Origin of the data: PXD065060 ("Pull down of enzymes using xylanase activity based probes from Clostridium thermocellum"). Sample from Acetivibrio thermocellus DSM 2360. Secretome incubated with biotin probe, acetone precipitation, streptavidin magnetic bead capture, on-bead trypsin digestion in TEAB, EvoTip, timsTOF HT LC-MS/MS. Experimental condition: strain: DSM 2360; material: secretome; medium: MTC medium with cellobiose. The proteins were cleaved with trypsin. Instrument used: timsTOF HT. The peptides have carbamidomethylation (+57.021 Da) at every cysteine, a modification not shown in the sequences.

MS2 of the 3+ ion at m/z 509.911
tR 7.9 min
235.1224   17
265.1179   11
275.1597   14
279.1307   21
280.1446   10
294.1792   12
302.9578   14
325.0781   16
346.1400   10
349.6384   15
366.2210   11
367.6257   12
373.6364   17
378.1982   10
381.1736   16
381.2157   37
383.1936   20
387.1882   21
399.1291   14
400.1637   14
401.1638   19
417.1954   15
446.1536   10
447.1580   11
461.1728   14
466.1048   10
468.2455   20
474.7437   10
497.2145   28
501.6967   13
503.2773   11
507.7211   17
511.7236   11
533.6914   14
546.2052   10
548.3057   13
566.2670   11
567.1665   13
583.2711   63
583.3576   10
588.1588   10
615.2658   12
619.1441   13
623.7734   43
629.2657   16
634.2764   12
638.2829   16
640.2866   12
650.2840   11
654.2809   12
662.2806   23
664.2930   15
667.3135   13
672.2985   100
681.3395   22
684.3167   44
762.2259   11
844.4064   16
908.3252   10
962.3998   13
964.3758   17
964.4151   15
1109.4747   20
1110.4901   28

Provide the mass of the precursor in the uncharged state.
1526.711 Da, found by subtracting 1.00728 from the m/z and multiplying the difference by 3.

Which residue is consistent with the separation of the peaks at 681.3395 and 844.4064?
Observed 163.0669, residue mass 163.0633, matched to tyrosine (Y).

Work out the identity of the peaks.
y3 +FSK 381.2157
y5 +SD 583.2711
y6 +T 684.3167
y8 +DY 962.3998
y9 +F 1109.4747
y10(2+) +H 623.7734
y11(2+) +P 672.2985
b6 681.3395
b7 +Y 844.4064
y10-NH3(2+) 615.2658
b5-H2O 548.3057
HFD internal 400.1637
PHFD internal 497.2145

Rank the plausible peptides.
ALPHFDYTSDFSK
Certainty: 99%
Runners-up: none

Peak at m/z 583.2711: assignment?
m/z 583.2711: y5, the last 5 residues (SDFSK), charge 1+.

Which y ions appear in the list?
y3, y5, y6, y8, y9, y10 and y11.

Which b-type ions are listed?
b6 and b7.

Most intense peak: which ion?
The peak at m/z 672.2985 belongs to y11(2+), i.e. the last 11 residues (PHFDYTSDFSK), charge 2+.